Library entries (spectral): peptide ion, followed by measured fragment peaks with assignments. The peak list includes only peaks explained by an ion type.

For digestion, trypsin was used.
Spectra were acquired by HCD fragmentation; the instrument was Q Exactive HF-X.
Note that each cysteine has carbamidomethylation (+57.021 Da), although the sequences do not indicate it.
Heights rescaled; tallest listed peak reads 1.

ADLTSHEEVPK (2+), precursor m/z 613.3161
BEGIN PEAKS
110.073	0.25 imm H,
129.104	0.26 y1-H2O,
147.115	0.15 y1,
159.079	0.05 a2,
187.074	0.10 b2,
226.158	0.31 y2-H2O,
244.169	1.00 y2,
300.160	0.09 b3,
343.239	0.08 y3,
383.195	0.05 b4-H2O,
401.207	0.06 b4,
413.215	0.07 y7++,
463.739	0.14 y8++,
483.188	0.05 internal SHEE,
511.270	0.05 y9-H2O++,
520.281	0.24 y9++,
577.794	0.10 y10++,
601.333	0.08 y5,
604.311	0.10 p-H2O++,
726.355	0.05 a7,
738.390	0.13 y6,
754.343	0.08 b7,
825.420	0.21 y7,
883.389	0.30 b8,
926.469	0.22 y8,
954.468	0.08 a9,
964.441	0.05 b9-H2O,
982.461	0.39 b9,
1039.553	0.04 y9
END PEAKS
Match confidence: high, 99%

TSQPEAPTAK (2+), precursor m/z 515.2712
BEGIN PEAKS
101.073	0.65 imm Q,
102.057	0.05 imm E,
129.104	0.30 y1-H2O,
130.089	0.07 y1-NH3,
147.115	0.10 y1,
161.095	0.13 a2,
171.079	0.10 b2-H2O,
188.106	0.04 internal SQ-CO,
189.090	0.12 b2,
201.126	0.04 y2-NH3,
216.102	0.04 internal SQ,
218.153	0.04 y2,
226.121	0.03 internal QP,
299.139	0.08 b3-H2O,
357.200	0.09 y7++,
412.223	0.23 y8-H2O++,
416.257	0.30 y4,
487.296	0.17 y5,
616.337	0.06 y6,
713.393	1.00 y7
END PEAKS
Match confidence: high, 99%